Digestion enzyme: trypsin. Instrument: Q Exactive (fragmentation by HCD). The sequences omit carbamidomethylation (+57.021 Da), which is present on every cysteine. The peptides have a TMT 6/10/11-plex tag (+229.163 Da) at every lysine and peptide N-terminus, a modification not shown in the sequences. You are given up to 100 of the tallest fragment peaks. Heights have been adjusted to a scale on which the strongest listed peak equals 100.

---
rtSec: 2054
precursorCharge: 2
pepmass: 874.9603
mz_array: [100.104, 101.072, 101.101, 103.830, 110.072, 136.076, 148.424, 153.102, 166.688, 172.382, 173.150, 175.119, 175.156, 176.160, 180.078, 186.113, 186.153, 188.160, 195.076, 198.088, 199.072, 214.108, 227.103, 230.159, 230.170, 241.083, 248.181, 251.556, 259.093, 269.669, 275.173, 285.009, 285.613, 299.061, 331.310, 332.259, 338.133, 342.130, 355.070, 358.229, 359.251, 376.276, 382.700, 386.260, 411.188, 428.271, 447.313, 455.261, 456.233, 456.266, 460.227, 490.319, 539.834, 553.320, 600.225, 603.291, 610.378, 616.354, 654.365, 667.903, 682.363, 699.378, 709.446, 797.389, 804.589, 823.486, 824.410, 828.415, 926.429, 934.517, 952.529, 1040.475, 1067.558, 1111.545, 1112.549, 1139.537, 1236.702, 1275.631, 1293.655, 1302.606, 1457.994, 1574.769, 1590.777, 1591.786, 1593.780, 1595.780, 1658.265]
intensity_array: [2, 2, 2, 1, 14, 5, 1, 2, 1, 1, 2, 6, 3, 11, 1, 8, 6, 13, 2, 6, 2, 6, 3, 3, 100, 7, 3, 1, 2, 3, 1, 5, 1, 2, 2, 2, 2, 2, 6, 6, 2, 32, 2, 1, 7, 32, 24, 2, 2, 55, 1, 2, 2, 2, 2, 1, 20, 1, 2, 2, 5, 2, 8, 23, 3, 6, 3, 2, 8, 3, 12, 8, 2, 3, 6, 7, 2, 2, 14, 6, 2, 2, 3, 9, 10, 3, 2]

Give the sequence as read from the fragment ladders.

The precursor ion at m/z 874.9603 carries charge 2+, so its neutral mass is 1747.906 Da.

y series | from C-terminus | start H2O + H+ (19.018):
y1 376.276: +357.258 = K(+229.16)
y2 447.313: +71.037 = A
y3 610.378: +163.065 = Y
y4 709.446: +99.068 = V
y5 823.486: +114.040 = N
y6 952.529: +129.043 = E
y7 1067.558: +115.029 = D
y9 1293.655: +226.097 = a gap that may be E + P (this step gives no order)
Step from the final y ion to the whole peptide (MH+): 455.26 = a gap that may be E + P, after taking off the terminal +229.16 (this step gives no order)

Reading the b ions from the N-terminus, with a proton (1.007) as the start:
b2 456.266: +455.259 = a gap that may be E + P, after taking off the terminal +229.16 (this step gives no order)
b3 553.320: +97.054 = P
b4 682.363: +129.043 = E
b5 797.389: +115.026 = D
b6 926.429: +129.040 = E
b7 1040.475: +114.046 = N
b8 1139.537: +99.062 = V
b9 1302.606: +163.069 = Y
Beyond the last b ion, up to the whole peptide (MH+, less water): 428.30 = a gap that may be A + K(+229.16) (this step gives no order)

These singly charged ions give only part of the sequence: [455.259 Da]PEDENVYAK.

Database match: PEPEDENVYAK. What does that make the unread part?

(+229.16)-PE weighs 455.258, for the gap of 455.259.
Whole peptide: calculated 1747.903 Da, measured 1747.906.

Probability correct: 99%
Assigned peaks:
- y_1, 376.276
- y_2, 447.313
- y_3, 610.378
- y_4, 709.446
- y_5, 823.486
- y_6, 952.529
- y_7, 1067.558
- y_9, 1293.655
- b_2, 456.266
- b_3, 553.320
- b_4, 682.363
- b_5, 797.389
- b_6, 926.429
- b_7, 1040.475
- b_8, 1139.537
- b_9, 1302.606
- y_1-17, 359.251
- y_6-18, 934.517
- a_2, 428.271
- a_4, 654.365
- a_8, 1111.545
- int(EP), 227.103
- int(PED), 342.130
- imm(Y), 136.076
- whole tag, 230.170